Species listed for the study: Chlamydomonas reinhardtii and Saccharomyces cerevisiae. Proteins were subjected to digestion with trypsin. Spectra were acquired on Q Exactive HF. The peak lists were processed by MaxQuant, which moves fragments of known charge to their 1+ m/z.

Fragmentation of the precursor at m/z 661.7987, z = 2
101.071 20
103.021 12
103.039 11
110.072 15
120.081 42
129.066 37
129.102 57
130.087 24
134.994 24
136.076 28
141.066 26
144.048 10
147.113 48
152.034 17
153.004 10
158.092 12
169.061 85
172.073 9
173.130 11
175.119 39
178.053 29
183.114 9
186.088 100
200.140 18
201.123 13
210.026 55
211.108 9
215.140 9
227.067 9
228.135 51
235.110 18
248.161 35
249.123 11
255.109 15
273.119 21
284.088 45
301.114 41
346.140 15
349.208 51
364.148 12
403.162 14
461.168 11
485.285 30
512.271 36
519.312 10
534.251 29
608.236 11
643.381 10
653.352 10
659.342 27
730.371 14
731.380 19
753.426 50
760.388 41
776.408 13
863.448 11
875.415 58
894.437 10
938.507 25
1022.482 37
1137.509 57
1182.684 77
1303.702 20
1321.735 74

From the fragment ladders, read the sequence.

Precursor neutral mass is 1321.583 Da (m/z 661.7987, charge state 2+).

From the C-terminus, the y series, with water plus one proton (19.018) as its origin:
y1 147.113: +128.095 = K
y2 248.161: +101.048 = T
y3 349.208: +101.047 = T
y4 512.271: +163.063 = Y
y5 659.342: +147.071 = F
y6 760.388: +101.046 = T
y7 875.415: +115.027 = D
y8 1022.482: +147.067 = F
y9 1137.509: +115.027 = D
Between the last y ion and the whole peptide (MH+): 185.08 = perhaps A + N, or G + Q (order unknown)

b fragments, read from the N-terminus, starting with one proton (1.007):
b2 186.088: +185.081 = perhaps A + N, or G + Q (order unknown)
b3 301.114: +115.026 = D

What the steps support is <gap 185.081>DFDTFYTTK; they leave the rest open.

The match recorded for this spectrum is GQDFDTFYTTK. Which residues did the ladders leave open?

185.081: GQ, 185.080 by calculation
Its calculated mass is 1321.583 Da, and the precursor gives 1321.583.

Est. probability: 99%
Identified fragments:
186.088: b2
169.061: b2-17
875.415: y7
1137.509: y9
129.102: y1-18
349.208: y3
147.113: y1
284.088: b3-17
120.081: imm(F)
760.388: y6
301.114: b3
1022.482: y8
512.271: y4
248.161: y2
136.076: imm(Y)
659.342: y5
130.087: y1-17
273.119: a3
101.071: imm(Q)
346.140: internal FDT-18
158.092: a2
364.148: internal FDT
249.123: internal TF